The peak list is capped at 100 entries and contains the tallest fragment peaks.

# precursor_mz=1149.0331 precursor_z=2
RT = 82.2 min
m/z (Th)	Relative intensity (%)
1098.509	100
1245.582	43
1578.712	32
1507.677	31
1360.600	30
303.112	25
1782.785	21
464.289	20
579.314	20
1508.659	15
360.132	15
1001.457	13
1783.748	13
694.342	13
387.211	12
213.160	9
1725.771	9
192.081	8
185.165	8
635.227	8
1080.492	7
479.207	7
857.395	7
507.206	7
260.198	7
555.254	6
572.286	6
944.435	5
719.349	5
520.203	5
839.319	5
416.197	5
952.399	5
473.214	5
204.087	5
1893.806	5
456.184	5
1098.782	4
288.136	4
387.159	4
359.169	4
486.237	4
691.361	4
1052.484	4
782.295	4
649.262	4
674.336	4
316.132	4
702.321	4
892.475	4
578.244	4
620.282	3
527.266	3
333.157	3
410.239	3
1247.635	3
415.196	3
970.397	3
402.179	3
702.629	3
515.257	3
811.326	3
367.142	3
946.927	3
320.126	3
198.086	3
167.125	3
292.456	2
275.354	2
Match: VLC[Propionamide]QGFAFDFPGSYDDGFLK - 99%
Modified residues: propionamide on C3
Monoisotopic mass: 2296.0511 Da
Precursor error: +0.3 ppm
Share of listed intensity explained: 78%
Bond coverage: 16 of 19
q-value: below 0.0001
Protein match: Ribosyldihydronicotinamide dehydrogenase [quinone] (NQO2, Q3SZT2)
Taxon: Bos taurus
Neutral mass: 2296.052 Da
Marked peaks: {"1098.509": "y10", "1245.582": "y11", "1578.712": "y14", "1507.677": "y13", "1360.600": "y12", "303.112": "internal C[Propionamide]Q", "1782.785": "y16", "464.289": "y4", "579.314": "y5", "360.132": "internal C[Propionamide]QG", "1001.457": "y9", "694.342": "y6", "387.211": "b3", "213.160": "b2", "1725.771": "y15", "185.165": "a2", "635.227": "internal PGSYDD", "1080.492": "y10-H2O", "857.395": "y7", "507.206": "internal C[Propionamide]QGF", "260.198": "y2", "555.254": "b5-NH3", "572.286": "b5", "944.435": "y8", "719.349": "b6", "520.203": "internal PGSYD", "416.197": "internal LC[Propionamide]Q", "473.214": "internal LC[Propionamide]QG", "1893.806": "y17-NH3", "288.136": "internal LC[Propionamide]", "691.361": "a6", "1052.484": "b9", "702.321": "b6-NH3", "333.157": "internal QGF", "515.257": "b4", "946.927": "y17-H2O++", "320.126": "internal DGF"}

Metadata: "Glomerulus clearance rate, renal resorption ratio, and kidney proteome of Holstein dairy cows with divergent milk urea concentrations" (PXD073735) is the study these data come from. The biological source of the sample is Bos taurus. The sample: strain: German Holstein; material: kidney cortex and medulla; medium: total mixed ration, 15% crude protein. Enzymatic digestion was performed using trypsin. The data come from Q Exactive HF.